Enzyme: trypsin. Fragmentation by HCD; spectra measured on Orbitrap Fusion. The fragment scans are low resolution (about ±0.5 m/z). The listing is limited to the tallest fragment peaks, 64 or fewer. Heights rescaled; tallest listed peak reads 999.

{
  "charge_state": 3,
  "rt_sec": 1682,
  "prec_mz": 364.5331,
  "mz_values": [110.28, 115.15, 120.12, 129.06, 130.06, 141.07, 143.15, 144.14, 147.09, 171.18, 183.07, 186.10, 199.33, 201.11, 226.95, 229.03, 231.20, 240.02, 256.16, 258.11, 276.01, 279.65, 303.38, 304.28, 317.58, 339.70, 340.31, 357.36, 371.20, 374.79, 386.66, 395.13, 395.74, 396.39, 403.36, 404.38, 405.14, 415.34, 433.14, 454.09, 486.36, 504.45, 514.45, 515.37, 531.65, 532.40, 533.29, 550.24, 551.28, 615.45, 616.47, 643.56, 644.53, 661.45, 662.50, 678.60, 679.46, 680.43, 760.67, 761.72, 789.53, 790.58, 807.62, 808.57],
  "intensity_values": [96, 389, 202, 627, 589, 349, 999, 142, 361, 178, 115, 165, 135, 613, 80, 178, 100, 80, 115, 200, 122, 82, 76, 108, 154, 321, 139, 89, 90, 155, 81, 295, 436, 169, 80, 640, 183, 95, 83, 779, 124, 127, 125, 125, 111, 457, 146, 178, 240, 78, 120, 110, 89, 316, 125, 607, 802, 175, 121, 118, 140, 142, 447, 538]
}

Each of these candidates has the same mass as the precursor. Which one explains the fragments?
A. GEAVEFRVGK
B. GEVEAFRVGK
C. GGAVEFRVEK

C

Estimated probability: 99%
Annotation:
- 147.09: y1
- 678.60: y5
- 339.70: y5^2
- 807.62: y6
- 404.38: y6^2
- 454.09: y7^2
- 115.15: b2
- 186.10: b3
- 357.36: y3-18
- 514.45: y4-17
- 120.12: immonium F